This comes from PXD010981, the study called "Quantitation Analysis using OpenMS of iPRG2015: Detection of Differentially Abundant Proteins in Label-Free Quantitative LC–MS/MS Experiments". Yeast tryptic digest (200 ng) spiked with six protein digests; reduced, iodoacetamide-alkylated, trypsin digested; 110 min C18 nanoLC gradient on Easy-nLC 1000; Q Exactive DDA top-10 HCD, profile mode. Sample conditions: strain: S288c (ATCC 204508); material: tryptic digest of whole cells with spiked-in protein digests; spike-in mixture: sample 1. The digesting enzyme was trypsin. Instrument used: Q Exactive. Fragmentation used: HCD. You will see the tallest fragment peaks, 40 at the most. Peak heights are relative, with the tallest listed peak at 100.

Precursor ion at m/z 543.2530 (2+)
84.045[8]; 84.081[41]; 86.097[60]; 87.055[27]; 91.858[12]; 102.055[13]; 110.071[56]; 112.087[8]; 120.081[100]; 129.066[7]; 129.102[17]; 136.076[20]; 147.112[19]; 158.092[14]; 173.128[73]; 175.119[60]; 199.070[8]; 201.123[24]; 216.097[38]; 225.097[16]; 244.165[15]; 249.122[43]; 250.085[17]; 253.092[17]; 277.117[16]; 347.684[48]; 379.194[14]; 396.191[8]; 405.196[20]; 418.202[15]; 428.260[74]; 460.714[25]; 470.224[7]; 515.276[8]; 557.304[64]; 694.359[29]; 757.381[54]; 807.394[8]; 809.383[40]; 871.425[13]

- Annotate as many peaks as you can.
  y1 +R = 175.119; y4 +GPV = 428.260; y5 +E = 557.304; y6 +H = 694.359; y6^2+ = 347.684; y7 +D = 809.383; y7^2+ = 405.196; b2 +FE = 277.117; y1-17 = 158.092; y7-18^2+ = 396.191; y8-18^2+ = 460.714; a2 = 249.122; int DH-28 = 225.097; int DH = 253.092; immonium E-18 = 84.045; immonium E = 102.055; immonium H = 110.071; immonium R-17 = 112.087; immonium F = 120.081

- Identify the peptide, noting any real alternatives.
  FEDHEGPVR
Estimated confidence: 99%

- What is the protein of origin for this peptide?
  Coatomer subunit alpha (COP1, P53622), residues 49 to 57.

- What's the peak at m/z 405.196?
  At m/z 405.196 the ion is y7^2+, which denotes the last 7 residues (DHEGPVR), charge 2+.

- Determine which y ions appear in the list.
  y1, y4, y5, y6 and y7.

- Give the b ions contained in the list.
  b2.